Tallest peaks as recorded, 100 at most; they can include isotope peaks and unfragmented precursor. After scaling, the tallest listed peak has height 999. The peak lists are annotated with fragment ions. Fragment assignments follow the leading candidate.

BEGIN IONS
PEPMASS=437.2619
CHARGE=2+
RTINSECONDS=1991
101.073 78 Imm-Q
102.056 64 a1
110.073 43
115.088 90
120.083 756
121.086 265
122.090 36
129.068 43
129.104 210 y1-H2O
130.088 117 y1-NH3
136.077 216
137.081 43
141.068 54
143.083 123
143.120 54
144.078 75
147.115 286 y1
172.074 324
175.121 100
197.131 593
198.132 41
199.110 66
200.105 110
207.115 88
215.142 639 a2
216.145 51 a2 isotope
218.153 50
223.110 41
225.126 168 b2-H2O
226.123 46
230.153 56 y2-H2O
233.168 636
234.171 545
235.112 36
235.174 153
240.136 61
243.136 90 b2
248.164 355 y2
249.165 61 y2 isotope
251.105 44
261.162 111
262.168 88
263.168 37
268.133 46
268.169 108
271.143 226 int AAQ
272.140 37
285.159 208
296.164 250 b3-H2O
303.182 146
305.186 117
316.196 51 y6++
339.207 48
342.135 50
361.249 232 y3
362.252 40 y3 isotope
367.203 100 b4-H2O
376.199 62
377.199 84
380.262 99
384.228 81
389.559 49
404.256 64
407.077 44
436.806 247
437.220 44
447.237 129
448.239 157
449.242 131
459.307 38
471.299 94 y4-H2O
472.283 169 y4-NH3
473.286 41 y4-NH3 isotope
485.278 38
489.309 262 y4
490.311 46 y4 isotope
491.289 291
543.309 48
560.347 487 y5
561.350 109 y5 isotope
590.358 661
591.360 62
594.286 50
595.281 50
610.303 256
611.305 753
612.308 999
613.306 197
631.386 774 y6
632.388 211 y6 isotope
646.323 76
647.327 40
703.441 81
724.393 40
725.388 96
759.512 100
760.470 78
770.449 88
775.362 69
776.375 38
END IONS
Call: ELAAQITK (confident, 99%)
Molecular formula: C38H68N10O13
Precursor error: +14.3 ppm
Explained intensity: 32%
Backbone bonds with an ion: 6 of 7
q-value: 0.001
Neutral mass: 872.509 Da
Stretches of unproven order: E1-L2
Another precursor seems to contribute: NGIVSVSAK, 2+, precursor 437.76. Ions: 172.074 b2, 218.153 y2, 285.159 b3, 305.186 y3, 384.228 b4, 404.256 y4, 491.289 y5, 590.358 y6, 703.441 y7, 760.470 y8

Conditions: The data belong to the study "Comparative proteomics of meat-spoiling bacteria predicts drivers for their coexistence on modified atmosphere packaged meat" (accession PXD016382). Conditions of this sample: material: bacterial cells; medium: meat simulation medium; time: exponential growth phase. Proteolysis: trypsin. Peptides were fragmented with HCD and the spectra were recorded on Q Exactive HF-X.